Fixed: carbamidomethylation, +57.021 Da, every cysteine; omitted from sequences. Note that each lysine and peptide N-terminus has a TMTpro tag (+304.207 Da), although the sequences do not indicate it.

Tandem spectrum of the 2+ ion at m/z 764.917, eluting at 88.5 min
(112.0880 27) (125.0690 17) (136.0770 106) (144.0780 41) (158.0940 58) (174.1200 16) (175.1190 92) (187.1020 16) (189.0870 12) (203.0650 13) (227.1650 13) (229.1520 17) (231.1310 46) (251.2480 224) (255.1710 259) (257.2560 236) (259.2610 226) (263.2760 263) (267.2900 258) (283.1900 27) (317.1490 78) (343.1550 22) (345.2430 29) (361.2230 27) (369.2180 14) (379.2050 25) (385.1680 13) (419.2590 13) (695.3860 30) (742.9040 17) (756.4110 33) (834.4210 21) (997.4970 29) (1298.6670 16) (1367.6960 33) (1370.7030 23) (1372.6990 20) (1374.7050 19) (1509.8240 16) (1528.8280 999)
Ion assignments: y1 +R = 175.1190 | y3 +SV = 361.2230 | y9 = 997.4970 | b1 +N = 419.2590 | y1-NH3 = 158.0940 | prec-NH3^2 = 756.4110 | prec = 1528.8280 | immonium R-NH3 = 112.0880 | immonium Y = 136.0770
Matches: {"NLYGTSIDSVR": "strong, 90%"}
Intensity explained: 40% | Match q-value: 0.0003 | Precursor neutral mass: 1527.819 Da

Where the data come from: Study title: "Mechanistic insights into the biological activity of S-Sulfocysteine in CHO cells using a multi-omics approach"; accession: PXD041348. Species of origin: Cricetulus griseus. Sample details: run type: fraction series; strain: CHO-K1 GS; material: cells; extract: tryptic peptides, high pH reversed-phase fraction; fraction: fraction 2. Enzyme used for proteolysis: trypsin. The spectra were recorded on timsTOF Pro.